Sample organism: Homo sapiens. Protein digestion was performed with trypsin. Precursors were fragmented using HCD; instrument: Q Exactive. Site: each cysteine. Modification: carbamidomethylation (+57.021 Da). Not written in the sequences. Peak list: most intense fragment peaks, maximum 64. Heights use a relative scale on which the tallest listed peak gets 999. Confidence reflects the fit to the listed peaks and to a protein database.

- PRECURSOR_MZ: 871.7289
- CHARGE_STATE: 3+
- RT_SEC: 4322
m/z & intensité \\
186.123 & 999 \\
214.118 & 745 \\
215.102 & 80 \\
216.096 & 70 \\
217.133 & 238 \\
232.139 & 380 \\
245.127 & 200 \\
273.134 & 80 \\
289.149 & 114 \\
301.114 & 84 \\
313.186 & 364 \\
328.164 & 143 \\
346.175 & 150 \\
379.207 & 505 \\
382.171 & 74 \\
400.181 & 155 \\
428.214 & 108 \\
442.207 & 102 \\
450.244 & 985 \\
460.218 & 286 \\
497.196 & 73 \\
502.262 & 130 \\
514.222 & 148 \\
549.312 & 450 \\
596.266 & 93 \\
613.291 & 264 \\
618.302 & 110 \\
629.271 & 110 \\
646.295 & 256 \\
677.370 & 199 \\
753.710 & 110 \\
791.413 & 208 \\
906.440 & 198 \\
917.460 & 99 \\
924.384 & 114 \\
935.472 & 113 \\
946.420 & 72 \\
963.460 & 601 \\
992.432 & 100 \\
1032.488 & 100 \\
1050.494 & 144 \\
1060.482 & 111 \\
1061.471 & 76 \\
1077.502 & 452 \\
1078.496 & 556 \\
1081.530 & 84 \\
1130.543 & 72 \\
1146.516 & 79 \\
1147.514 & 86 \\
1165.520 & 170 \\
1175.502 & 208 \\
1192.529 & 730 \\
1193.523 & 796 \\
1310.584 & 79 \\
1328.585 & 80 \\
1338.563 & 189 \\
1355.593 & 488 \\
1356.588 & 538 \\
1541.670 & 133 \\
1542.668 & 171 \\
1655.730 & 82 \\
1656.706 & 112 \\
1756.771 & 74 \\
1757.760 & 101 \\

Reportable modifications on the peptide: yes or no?
Yes, it bears formylation on S16.

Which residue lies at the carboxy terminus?
Arginine, i.e. R.

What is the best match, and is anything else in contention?
NVVDGQPFTNWYDNGS(fo)NQVAFGR, probability 90%

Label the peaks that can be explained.
| m/z | ion |
|---|---|
| 186.12 | a(2) |
| 214.12 | b(2) |
| 215.10 | int. VD |
| 216.10 | int. TN |
| 217.13 | int. PF-CO |
| 232.14 | y(2) |
| 245.13 | int. PF |
| 301.11 | int. DGQ |
| 313.19 | b(3) |
| 328.16 | int. PFT-H2O |
| 346.18 | int. PFT |
| 379.21 | y(3) |
| 400.18 | int. VDGQ |
| 428.21 | b(4) |
| 450.24 | y(4) |
| 460.22 | int. PFTN |
| 549.31 | y(5) |
| 596.27 | b(6)-NH3 |
| 613.29 | b(6) |
| 646.30 | int. PFTNW |
| 677.37 | y(6) |
| 791.41 | y(7) |
| 906.44 | y(8) |
| 963.46 | y(9) |
| 992.43 | y(17)-NH3++ |
| 1060.48 | y(10)-NH3 |
| 1077.50 | y(10) |
| 1175.50 | y(11)-NH3 |
| 1192.53 | y(11) |
| 1193.52 | y(11) iso1 |
| 1338.56 | y(12)-NH3 |
| 1355.59 | y(12) |
| 1356.59 | y(12) iso1 |
| 1541.67 | y(13) |
| 1542.67 | y(13) iso1 |
| 1756.77 | y(15) |
| 1757.76 | y(15) iso1 |

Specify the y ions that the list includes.
y2, y3, y4, y5, y6, y7, y8, y9, y10, y11, y12, y13 and y15.

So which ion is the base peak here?
Peak m/z 186.123 -> a(2): the first 2 residues (NV), charge 1+, minus CO.

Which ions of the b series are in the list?
b2, b3, b4 and b6.

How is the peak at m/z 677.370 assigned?
The ion y(6) accounts for m/z 677.370: the last 6 residues (QVAFGR), charge 1+.